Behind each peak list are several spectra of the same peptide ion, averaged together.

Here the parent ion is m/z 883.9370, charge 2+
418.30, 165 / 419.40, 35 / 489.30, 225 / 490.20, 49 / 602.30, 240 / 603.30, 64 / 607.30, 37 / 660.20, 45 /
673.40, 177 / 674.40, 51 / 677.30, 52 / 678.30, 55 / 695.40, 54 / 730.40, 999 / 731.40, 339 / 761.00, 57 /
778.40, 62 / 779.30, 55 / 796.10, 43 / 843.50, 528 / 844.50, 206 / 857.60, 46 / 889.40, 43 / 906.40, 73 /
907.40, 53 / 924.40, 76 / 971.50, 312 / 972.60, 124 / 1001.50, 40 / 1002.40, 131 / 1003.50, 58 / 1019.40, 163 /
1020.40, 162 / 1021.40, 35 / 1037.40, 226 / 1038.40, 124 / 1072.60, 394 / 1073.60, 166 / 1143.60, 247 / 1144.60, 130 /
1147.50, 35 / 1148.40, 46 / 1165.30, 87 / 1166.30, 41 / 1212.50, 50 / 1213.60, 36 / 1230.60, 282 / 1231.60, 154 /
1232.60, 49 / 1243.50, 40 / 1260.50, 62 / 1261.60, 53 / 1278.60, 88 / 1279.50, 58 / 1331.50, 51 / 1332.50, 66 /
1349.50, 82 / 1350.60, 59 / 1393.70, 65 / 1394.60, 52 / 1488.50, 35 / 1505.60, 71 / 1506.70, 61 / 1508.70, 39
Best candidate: NGSDYSATQIGALAGVSR
Reliability: confident, 99%
Mods: none
Elemental formula: C73H119N23O28
Theoretical neutral mass: 1765.8595 Da
Matched intensity: 83%
Protein's organism: Escherichia coli
Fragment annotation: 418.30: y(4); 419.40: y(4) isotope; 489.30: y(5); 490.20: y(5) isotope; 602.30: y(6); 603.30: y(6) isotope; 673.40: y(7); 674.40: y(7) isotope; 677.30: b(7)-18; 678.30: b(7)-17; 730.40: y(8); 731.40: y(8) isotope; 778.40: b(8)-18; 843.50: y(9); 844.50: y(9) isotope; 906.40: b(9)-18; 924.40: b(9); 971.50: y(10); 972.60: y(10) isotope; 1019.40: b(10)-18; 1037.40: b(10); 1038.40: b(10) isotope; 1072.60: y(11); 1073.60: y(11) isotope; 1143.60: y(12); 1144.60: y(12) isotope; 1147.50: b(12)-18; 1148.40: b(12)-17; 1230.60: y(13); 1231.60: y(13) isotope; 1260.50: b(13)-18; 1278.60: b(13); 1279.50: b(13) isotope; 1332.50: b(14)-17; 1349.50: b(14); 1350.60: b(14) isotope; 1393.70: y(14); 1394.60: y(14) isotope; 1505.60: b(16); 1506.70: b(16) isotope; 1508.70: y(15)

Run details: The sample originates from Escherichia coli. Fragmented using CID. Fragment masses are of low resolution, good to about 0.5 m/z.